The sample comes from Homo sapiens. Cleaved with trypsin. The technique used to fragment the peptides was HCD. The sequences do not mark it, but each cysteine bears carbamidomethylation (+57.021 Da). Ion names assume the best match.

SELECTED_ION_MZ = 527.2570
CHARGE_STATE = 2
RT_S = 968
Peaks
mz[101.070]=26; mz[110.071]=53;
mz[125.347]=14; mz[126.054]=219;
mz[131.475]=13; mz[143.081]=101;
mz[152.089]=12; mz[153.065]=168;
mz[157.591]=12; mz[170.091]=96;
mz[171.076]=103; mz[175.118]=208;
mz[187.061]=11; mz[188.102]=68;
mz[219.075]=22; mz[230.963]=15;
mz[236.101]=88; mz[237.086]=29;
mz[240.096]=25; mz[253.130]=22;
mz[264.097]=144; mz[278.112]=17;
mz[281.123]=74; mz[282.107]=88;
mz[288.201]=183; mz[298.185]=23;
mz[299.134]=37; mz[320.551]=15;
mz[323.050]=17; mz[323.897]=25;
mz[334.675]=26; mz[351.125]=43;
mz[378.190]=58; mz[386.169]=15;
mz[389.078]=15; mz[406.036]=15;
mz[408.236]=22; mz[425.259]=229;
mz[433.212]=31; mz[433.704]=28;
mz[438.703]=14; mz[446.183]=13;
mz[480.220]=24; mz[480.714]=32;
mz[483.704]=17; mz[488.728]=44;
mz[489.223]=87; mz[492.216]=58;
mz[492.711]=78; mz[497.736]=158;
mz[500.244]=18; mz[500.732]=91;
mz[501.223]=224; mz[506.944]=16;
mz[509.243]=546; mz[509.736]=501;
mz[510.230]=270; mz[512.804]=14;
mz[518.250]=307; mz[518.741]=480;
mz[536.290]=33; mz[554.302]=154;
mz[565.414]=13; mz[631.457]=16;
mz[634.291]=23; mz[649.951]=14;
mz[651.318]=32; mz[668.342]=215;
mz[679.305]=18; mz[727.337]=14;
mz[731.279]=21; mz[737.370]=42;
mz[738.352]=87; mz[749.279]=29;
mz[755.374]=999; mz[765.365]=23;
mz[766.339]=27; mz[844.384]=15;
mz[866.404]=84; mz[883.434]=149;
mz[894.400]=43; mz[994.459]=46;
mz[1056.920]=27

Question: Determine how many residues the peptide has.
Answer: Peptide length = 8 residues.

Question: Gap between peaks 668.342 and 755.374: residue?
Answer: gap=87.032; residue=serine (S); residue mass=87.032

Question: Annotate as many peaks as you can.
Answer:
y1 +R: 175.118
y2 +L: 288.201
y3 +H: 425.259
y4 +E: 554.302
y5 +N: 668.342
y5++: 334.675
y6 +S: 755.374
y6++: 378.190
y7 +Q: 883.434
b1 +[Acetyl]-Q: 171.076
b2 +Q: 299.134
b3 +S: 386.169
y3-NH3: 408.236
y4-H2O: 536.290
y5-NH3: 651.318
y6-H2O: 737.370
y6-NH3: 738.352
y7-NH3: 866.404
y7-H2O++: 433.212
y7-NH3++: 433.704
b2-H2O: 281.123
b2-NH3: 282.107
b6-NH3: 749.279
a1: 143.081
p-H2O++: 518.250
p-NH3++: 518.741
Q immonium: 101.070
H immonium: 110.071

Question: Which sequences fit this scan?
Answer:
1. [Acetyl]-QQSNEHLR	99%

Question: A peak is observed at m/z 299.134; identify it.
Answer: m/z 299.134, ion b2, the first 2 residues (QQ), charge 1+.